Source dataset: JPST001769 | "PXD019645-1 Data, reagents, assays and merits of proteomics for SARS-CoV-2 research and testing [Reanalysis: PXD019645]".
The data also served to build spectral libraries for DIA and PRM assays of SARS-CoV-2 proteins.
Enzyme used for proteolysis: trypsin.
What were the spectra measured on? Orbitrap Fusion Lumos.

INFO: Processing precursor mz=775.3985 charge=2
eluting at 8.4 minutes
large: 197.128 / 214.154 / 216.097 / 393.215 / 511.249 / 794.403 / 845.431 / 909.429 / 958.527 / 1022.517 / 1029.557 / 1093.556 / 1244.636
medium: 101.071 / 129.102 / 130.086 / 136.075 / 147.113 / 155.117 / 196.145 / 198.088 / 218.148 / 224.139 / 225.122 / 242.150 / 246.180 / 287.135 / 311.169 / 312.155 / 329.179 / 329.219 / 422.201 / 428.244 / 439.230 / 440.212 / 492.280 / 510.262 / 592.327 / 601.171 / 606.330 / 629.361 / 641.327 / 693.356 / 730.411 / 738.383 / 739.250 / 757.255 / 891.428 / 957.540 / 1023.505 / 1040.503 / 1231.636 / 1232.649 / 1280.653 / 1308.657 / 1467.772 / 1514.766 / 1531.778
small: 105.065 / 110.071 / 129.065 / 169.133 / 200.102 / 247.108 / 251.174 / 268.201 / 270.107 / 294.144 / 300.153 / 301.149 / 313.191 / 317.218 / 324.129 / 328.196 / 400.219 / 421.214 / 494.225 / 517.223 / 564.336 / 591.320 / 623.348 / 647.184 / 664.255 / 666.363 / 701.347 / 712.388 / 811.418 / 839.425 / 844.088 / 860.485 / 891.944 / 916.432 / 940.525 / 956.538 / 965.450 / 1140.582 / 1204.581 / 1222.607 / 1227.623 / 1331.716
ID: QLSQALDTSNVM[+15.9949]VK
Confidence: 0.99
Formula: C64H112N18O24S
Theoretical neutral mass: 1548.7818 Da
Mass error: +0.4 ppm
Share of listed intensity explained: 62%
Precursor neutral mass: 1548.782 Da
Order not fixed by the main ion series: Q1-L2
Peak labels: a1 (101.071); y1-H2O (129.102); y1-NH3 (130.086); y1 (147.113); int(SQ-H2O) (198.088); int(QA) (200.102); a2 (214.154); int(SQ) (216.097); b2-H2O (224.139); b2-NH3 (225.122); b2 (242.150); y2 (246.180); int(VM[+15.9949]) (247.108); int(SQA) (287.135); int(ALD) (300.153); int(SNV) (301.149); b3-H2O (311.169); b3-NH3 (312.155); b3 (329.179); y3-CH4SO (329.219); y3 (393.215); int(LSQA) (400.219); b4-H2O (439.230); b4-NH3 (440.212); y4 (492.280); b5-H2O (510.262); b5-NH3 (511.249); y5 (606.330); b6-H2O (623.348); y6-CH4SO (629.361); y6 (693.356); y7-CH4SO (730.411); b7-H2O (738.383); y7 (794.403); b8-H2O (839.425); y8-CH4SO (845.431); y8-H2O (891.428); y8 (909.429); y9 (1022.517); y10-CH4SO (1029.557); b10-H2O (1040.503); y10 (1093.556); y11-NH3 (1204.581); y12-CH4SO (1244.636); y12 (1308.657)